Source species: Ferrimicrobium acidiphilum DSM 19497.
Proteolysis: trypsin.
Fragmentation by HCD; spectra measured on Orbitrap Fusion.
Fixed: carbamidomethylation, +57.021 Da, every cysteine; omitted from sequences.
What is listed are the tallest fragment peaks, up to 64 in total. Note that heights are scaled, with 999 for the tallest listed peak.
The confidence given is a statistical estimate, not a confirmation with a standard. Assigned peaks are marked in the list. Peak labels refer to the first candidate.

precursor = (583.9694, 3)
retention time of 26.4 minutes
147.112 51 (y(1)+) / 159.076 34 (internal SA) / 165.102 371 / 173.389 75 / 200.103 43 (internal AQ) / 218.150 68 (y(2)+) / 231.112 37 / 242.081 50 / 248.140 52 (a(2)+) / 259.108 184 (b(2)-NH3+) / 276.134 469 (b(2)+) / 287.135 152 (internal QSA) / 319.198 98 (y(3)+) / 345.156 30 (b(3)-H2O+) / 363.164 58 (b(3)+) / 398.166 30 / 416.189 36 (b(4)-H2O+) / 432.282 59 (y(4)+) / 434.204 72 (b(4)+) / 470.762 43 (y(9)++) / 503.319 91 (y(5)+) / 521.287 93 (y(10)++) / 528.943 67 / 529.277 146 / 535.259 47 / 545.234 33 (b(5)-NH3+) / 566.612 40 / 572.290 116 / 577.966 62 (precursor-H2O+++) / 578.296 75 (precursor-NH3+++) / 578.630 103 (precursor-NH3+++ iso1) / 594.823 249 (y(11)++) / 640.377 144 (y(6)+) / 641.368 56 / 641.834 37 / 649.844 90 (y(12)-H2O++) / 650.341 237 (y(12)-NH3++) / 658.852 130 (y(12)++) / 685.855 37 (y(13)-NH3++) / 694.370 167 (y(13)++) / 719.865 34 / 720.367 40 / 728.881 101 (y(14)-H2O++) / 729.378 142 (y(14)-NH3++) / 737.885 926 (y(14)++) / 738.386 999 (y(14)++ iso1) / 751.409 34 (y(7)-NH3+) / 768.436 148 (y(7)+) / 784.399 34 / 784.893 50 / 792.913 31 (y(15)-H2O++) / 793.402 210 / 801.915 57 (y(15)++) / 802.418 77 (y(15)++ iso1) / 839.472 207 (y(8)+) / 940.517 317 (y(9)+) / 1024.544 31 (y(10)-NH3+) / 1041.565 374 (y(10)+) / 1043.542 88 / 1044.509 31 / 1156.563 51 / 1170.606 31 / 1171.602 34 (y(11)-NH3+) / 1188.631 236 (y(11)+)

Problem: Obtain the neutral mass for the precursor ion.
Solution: In daltons, 1748.886, from (m/z − 1.00728) × 3.

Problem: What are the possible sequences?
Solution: FQSAQFTTAQHALTAK, probability 99%

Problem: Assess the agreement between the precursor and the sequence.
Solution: +1.0 ppm, based on a calculated m/z of 583.9688.

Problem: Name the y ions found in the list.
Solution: y1, y2, y3, y4, y5, y6, y7, y8, y9, y10, y11, y12, y13, y14 and y15.

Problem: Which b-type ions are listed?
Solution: b2, b3 and b4.